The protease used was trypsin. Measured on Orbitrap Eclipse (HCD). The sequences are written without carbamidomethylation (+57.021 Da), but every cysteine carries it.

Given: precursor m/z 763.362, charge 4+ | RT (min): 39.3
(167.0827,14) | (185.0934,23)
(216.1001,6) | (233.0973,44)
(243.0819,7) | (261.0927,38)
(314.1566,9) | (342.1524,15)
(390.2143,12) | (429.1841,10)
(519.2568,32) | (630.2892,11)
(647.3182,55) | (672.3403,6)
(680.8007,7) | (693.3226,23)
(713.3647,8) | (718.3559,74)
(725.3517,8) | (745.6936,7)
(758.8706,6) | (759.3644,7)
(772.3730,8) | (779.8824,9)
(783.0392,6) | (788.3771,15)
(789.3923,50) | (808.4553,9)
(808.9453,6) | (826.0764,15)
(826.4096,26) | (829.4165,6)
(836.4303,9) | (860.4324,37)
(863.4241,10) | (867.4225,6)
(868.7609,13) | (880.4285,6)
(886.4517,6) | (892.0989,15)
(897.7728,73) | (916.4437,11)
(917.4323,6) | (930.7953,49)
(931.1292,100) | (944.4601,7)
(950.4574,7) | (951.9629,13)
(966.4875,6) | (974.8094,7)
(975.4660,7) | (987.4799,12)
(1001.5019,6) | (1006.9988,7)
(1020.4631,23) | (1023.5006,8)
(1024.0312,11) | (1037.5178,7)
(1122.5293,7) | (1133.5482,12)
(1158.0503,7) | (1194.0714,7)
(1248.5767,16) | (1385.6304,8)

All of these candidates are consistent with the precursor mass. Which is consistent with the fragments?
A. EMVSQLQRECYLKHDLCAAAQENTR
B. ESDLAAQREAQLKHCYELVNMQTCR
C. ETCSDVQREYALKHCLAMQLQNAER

Answer A: EMVSQLQRECYLKHDLCAAAQENTR.

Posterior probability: 99%
Labelled peaks:
390.2143 y3
519.2568 y4
647.3182 y5
718.3559 y6
789.3923 y7
860.4324 y8
1020.4631 y9
1133.5482 y10
1248.5767 y11
1385.6304 y12
693.3226 y12(2+)
975.4660 y16(2+)
745.6936 y18(3+)
788.3771 y19(3+)
826.0764 y20(3+)
868.7609 y21(3+)
897.7728 y22(3+)
930.7953 y23(3+)
261.0927 b2
630.2892 y5-17
772.3730 y7-17
243.0819 b2-18
342.1524 b3-18
429.1841 b4-18
950.4574 b15-18(2+)
1006.9988 b16-18(2+)
1122.5293 b18-18(2+)
1158.0503 b19-18(2+)
1194.0714 b20-17(2+)
233.0973 a2
758.8706 precursor-18(4+)
216.1001 internal SQ
826.4096 y20(3+) isotope
931.1292 y23(3+) isotope